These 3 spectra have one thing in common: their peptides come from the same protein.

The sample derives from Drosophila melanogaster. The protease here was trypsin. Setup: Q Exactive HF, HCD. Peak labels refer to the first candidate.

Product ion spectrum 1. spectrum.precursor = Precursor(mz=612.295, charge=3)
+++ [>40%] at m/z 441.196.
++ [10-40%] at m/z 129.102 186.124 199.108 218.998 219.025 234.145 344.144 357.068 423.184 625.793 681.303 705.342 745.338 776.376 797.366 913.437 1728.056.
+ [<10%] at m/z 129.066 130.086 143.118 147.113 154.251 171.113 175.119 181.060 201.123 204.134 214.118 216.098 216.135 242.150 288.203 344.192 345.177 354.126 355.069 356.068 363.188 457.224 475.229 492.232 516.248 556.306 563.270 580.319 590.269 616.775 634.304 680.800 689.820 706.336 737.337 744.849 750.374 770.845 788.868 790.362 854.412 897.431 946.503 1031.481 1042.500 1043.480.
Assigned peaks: 147.113 [y1 +K] | 234.145 [y2 +S] | 363.188 [y3 +E] | 492.232 [y4 +E] | 563.270 [y5 +A] | 634.304 [y6 +A] | 705.342 [y7 +A] | 776.376 [y8 +A] | 913.437 [y9 +H] | 457.224 [y9++] | 590.269 [y11++ +HE] | 625.793 [y12++ +A] | 689.820 [y13++ +Q] | 797.366 [y15++ +SQ] | 129.066 [b2 +AG] | 242.150 [b3 +I] | 129.102 [y1-H2O] | 130.086 [y1-NH3] | 216.135 [y2-H2O] | 345.177 [y3-H2O] | 681.303 [y13-NH3++] | 744.849 [y14-H2O++] | 745.338 [y14-NH3++] | 214.118 [int AAA]
Peptide call: AGISQQAHEHAAAAEESK - 99%

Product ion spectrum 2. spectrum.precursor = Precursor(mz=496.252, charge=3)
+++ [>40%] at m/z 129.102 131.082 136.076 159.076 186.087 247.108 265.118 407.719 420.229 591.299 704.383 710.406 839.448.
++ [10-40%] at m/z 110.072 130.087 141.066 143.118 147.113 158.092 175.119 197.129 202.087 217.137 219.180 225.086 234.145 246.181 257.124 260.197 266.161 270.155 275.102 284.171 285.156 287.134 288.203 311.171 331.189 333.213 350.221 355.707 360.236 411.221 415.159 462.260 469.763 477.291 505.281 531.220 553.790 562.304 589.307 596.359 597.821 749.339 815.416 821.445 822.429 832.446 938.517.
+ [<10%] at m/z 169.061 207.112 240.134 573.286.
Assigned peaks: 175.119 [y1 +R] | 360.236 [y2 +K(+57.02)] | 596.359 [y4 +VH] | 710.406 [y5 +N] | 355.707 [y5++] | 839.448 [y6 +E] | 420.229 [y6++] | 938.517 [y7 +V] | 469.763 [y7++] | 505.281 [y8++ +A] | 562.304 [y9++ +N] | 597.821 [y10++ +A] | 158.092 [y1-NH3] | 821.445 [y6-H2O] | 822.429 [y6-NH3] | 411.221 [y6-H2O++] | 553.790 [y9-NH3++] | 589.307 [y10-NH3++] | 275.102 [b2-H2O] | 531.220 [b5-H2O] | 265.118 [a2] | 257.124 [int ANA] | 285.156 [int NAV] | 110.072 [immonium H] | 136.076 [immonium Y]
Peptide call: EYANAVENVHK(+57.02)R - 90%

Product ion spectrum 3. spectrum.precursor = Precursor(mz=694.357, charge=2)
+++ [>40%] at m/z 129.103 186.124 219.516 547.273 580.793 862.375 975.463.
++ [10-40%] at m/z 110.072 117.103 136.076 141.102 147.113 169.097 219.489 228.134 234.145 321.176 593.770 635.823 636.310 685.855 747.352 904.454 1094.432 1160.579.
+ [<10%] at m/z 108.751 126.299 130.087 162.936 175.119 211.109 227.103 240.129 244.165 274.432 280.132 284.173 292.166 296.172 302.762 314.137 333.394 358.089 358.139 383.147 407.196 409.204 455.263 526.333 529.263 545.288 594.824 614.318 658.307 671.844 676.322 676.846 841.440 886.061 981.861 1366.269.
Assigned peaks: 147.113 [y1 +K] | 234.145 [y2 +S] | 321.176 [y3 +S] | 547.273 [y5 +PE] | 747.352 [y7 +AE] | 862.375 [y8 +D] | 975.463 [y9 +L] | 1160.579 [y10 +K(+57.02)] | 580.793 [y10++] | 228.134 [b2 +VQ] | 526.333 [b4 +K(+57.02)L] | 841.440 [b7 +DAE] | 129.103 [y1-H2O] | 130.087 [y1-NH3] | 529.263 [y5-H2O] | 658.307 [y6-H2O] | 635.823 [y11-H2O++] | 636.310 [y11-NH3++] | 211.109 [b2-NH3] | 227.103 [int EP] | 314.137 [int PES]
Peptide call: VQK(+57.02)LDAEPESSK - 90%

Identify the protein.
D.melanogaster coding region cloned by GAL4 enhancer trap line (Chchd3, Q24269).

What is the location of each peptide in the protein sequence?
AGISQQAHEHAAAAEESK (37-54), EYANAVENVHKR (139-150), VQKLDAEPESSK (200-211).

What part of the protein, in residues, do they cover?
Residue count: 42 covered of 223 total (19%).